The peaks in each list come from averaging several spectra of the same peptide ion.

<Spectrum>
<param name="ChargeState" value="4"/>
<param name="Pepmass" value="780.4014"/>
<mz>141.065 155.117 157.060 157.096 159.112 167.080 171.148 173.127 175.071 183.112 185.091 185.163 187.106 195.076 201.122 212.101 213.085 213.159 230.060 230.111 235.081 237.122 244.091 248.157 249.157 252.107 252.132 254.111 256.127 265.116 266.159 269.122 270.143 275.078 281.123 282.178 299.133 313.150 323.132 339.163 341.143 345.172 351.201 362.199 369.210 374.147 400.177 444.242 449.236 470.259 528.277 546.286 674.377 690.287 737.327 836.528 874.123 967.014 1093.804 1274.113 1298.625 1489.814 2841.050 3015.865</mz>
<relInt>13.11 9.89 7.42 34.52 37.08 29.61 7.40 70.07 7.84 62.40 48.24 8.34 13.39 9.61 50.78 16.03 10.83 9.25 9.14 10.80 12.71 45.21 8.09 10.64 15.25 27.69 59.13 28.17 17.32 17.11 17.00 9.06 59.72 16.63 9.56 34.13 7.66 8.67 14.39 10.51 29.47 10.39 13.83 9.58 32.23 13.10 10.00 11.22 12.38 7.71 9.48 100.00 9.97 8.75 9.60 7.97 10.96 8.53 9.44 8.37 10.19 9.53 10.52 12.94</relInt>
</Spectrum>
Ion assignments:
248.157  y2
362.199  y3
449.236  y4
546.286  y5
674.377  y6
1298.625  y11
201.122  b2
345.172  y3-NH3
528.277  y5-H2O
183.112  b2-H2O
270.143  b3-H2O
369.210  b4-H2O
173.127  a2
281.123  PSN-H2O internal
299.133  PSN internal
374.147  C(+57.02)NV internal
400.177  PSNT internal
Peptide matches: {"LSSVVTVPSSSLGTQTYIC(+57.02)NVNHKPSNTK": "high"}
Formula: C133H220N38O46S; Matched intensity: 38%; Bonds covered: 7 of 28

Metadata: For these spectra the fragmentation method was HCD.